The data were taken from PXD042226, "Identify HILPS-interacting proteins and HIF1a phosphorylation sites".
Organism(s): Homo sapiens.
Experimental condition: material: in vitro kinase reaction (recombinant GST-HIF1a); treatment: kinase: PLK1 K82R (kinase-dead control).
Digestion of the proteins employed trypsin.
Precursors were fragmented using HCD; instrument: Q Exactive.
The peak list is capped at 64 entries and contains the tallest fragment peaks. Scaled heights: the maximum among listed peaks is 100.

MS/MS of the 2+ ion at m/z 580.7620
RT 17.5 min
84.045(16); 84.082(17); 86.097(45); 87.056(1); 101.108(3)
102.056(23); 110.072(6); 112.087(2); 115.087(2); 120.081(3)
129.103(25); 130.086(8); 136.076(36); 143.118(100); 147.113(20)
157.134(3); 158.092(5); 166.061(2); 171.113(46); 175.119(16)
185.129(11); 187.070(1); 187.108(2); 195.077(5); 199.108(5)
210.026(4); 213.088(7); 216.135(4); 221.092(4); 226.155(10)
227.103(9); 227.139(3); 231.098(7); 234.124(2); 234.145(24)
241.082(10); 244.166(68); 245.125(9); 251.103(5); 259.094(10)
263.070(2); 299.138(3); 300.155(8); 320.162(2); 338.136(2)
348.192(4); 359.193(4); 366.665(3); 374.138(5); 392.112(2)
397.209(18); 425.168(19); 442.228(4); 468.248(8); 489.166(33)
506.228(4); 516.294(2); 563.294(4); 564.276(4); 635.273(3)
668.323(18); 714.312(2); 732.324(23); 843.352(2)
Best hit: GLEEPEM(ox)DPK
P(correct): 99%
Other candidates: none
Mods: oxidation on M7; Precursor mass error: +2.4 ppm; Source protein: Heterogeneous nuclear ribonucleoprotein U-like protein 2 (HNRNPUL2, Q1KMD3); Taxon: Homo sapiens; Order not fixed by the main ion series: G1-L2
Assigned peaks: y1 = 147.113 | y2 = 244.166 | y3 = 359.193 | y4 = 506.228 | y5 = 635.273 | y6 = 732.324 | y6^2 = 366.665 | b2 = 171.113 | b3 = 300.155 | y1-18 = 129.103 | y1-17 = 130.086 | y2-18 = 226.155 | y2-17 = 227.139 | y4-64 = 442.228 | y6-64 = 668.323 | y6-18 = 714.312 | y7-18 = 843.352 | a2 = 143.118 | int EP-28 = 199.108 | int DP = 213.088 | int EP = 227.103 | int EE-28 = 231.098 | int EE-18 = 241.082 | int EE = 259.094 | int M(ox)D = 263.070 | int PEM(ox) = 374.138 | int EM(ox)D = 392.112 | int PEM(ox)D = 489.166 | immonium E-18 = 84.045 | immonium K-17 = 84.082 | immonium L/I = 86.097 | immonium K = 101.108 | immonium E = 102.056